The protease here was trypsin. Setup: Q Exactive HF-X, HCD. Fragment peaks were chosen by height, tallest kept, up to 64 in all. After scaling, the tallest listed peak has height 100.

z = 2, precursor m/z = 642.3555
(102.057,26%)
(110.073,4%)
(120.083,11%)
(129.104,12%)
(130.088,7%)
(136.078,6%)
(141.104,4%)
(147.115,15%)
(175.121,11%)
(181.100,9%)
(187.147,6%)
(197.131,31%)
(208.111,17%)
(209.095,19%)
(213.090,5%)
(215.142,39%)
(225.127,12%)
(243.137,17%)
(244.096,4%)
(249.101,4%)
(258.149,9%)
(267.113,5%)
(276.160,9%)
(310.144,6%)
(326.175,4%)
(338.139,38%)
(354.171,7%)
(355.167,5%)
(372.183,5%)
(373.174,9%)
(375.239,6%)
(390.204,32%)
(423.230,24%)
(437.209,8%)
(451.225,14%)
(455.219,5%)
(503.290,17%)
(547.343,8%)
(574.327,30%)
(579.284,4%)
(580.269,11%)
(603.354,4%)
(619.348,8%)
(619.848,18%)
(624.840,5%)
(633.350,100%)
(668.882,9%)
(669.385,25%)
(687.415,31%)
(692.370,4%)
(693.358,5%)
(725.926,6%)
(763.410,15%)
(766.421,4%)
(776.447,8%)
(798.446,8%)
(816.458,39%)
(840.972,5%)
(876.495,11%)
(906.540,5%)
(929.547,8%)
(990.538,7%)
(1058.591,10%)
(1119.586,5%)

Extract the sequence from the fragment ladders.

The neutral mass of the precursor (m/z 642.3555, 2+) is 1282.696 Da.

y series, read from the C-terminus, beginning at water plus a proton (19.018):
y1 147.115: +128.097 = K
y2 276.160: +129.045 = E
y3 390.204: +114.044 = N
y4 503.290: +113.086 = L/I
y5 574.327: +71.037 = A
y6 687.415: +113.088 = L/I
y7 816.458: +129.043 = E
y8 929.547: +113.089 = L/I
y9 1058.591: +129.044 = E
Step from the final y ion to the whole peptide (MH+): 225.11 = a gap that could be P + Q

Combined: <225.11>ELELALNEK. These steps give only the mass of each gap. Mass does not tell L from I, so L stands for either.

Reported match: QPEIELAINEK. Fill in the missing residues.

- QP: calculated 225.111, observed 225.11
Its calculated mass is 1282.677 Da, and the precursor gives 1282.696.

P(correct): 99%
Marked peaks: E immonium = 102.057; y1-H2O = 129.104; y1-NH3 = 130.088; y1 = 147.115; b2-H2O = 208.111; b2-NH3 = 209.095; EI-CO internal = 215.142; EI-H2O internal = 225.127; EI internal = 243.137; NE internal = 244.096; y2-H2O = 258.149; y2 = 276.160; b3-NH3 = 338.139; EIE-H2O internal = 354.171; b3 = 355.167; EIE internal = 372.183; y3-NH3 = 373.174; y3 = 390.204; b4-NH3 = 451.225; y4 = 503.290; y5 = 574.327; b5-H2O = 579.284; b5-NH3 = 580.269; parent-H2O++ = 633.350; y6 = 687.415; b6-H2O = 692.370; b6-NH3 = 693.358; b7-H2O = 763.410; y7-H2O = 798.446; y7 = 816.458; b8-H2O = 876.495; y8 = 929.547; b9-H2O = 990.538; y9 = 1058.591; b10-H2O = 1119.586